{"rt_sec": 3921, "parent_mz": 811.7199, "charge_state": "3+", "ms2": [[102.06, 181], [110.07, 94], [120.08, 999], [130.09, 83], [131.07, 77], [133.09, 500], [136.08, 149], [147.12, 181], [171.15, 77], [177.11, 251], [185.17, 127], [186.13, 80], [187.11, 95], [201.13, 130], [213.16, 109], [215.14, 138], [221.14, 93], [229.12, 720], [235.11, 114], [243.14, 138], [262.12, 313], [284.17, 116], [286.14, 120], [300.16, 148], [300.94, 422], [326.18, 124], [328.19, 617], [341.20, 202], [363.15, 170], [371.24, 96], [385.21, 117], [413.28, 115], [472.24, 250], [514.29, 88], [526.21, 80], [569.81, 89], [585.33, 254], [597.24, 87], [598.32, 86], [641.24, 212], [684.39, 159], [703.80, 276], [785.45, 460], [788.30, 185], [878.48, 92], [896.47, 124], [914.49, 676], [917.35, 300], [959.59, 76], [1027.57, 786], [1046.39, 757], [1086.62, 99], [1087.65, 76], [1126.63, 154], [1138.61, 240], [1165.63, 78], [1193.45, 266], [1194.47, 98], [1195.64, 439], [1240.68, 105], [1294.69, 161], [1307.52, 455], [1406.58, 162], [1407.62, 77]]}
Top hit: (pyro)-QNHYDFEEFNVLETVIMGHK (99%)
Calculated mass: 2432.1107 Da; From protein: ABC-F family ATPase (CKN69_04110, A0A2R7ZUQ6); Species: Carnobacterium divergens; Measured neutral mass: 2432.138 Da
Identified fragments:
* 147.12 = y1
* 284.17 = y2
* 341.20 = y3
* 472.24 = y4
* 585.33 = y5
* 684.39 = y6
* 785.45 = y7
* 914.49 = y8
* 1027.57 = y9
* 514.29 = y9 2+
* 1126.63 = y10
* 1240.68 = y11
* 363.15 = b3
* 526.21 = b4
* 641.24 = b5
* 788.30 = b6
* 917.35 = b7
* 1046.39 = b8
* 1193.45 = b9
* 597.24 = b9 2+
* 1307.52 = b10
* 1406.58 = b11
* 703.80 = b11 2+
* 130.09 = y1-NH3
* 896.47 = y8-H2O
* 185.17 = internal VL-CO
* 201.13 = internal TV
* 213.16 = internal VL
* 215.14 = internal LE-CO
* 243.14 = internal LE
* 262.12 = internal FN
* 102.06 = imm. E
* 110.07 = imm. H
* 120.08 = imm. F
* 136.08 = imm. Y

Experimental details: Experimental condition: material: bacterial cells; medium: meat simulation medium; time: exponential growth phase. Digestion enzyme: trypsin. Data were collected with HCD fragmentation on Q Exactive HF-X.